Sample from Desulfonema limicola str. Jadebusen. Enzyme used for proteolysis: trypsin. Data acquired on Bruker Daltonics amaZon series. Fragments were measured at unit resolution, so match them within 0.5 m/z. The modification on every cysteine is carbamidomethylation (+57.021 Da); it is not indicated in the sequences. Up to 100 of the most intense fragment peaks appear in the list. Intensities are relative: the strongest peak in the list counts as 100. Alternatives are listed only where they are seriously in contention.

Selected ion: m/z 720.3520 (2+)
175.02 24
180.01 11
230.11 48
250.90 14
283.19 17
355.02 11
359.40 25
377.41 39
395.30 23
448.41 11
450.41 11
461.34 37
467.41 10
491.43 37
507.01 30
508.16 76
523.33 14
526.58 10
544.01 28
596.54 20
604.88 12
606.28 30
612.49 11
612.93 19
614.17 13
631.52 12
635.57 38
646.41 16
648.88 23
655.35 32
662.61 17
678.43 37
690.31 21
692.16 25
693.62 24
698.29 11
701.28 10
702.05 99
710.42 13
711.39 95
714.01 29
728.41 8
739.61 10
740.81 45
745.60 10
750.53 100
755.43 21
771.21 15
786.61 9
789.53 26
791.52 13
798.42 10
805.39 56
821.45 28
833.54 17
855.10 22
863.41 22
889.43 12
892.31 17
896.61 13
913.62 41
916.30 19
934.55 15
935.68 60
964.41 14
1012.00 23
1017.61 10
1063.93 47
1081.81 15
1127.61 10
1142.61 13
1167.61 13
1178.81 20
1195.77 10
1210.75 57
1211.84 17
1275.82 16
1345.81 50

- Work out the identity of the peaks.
  750.53 (y6); 711.39 (precursor-H2O++); 935.68 (y8); 1210.75 (y10); 805.39 (b7); 230.11 (b2); 1063.93 (y9); 377.41 (b3); 635.57 (y5); 606.28 (y10++); 821.45 (y7); 359.40 (y3); 690.31 (b6); 1211.84 (y10 M+1); 934.55 (b8)

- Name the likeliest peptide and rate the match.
  TQFQNADEFIAR (0.99)

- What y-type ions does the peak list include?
  y3, y5, y6, y7, y8, y9 and y10.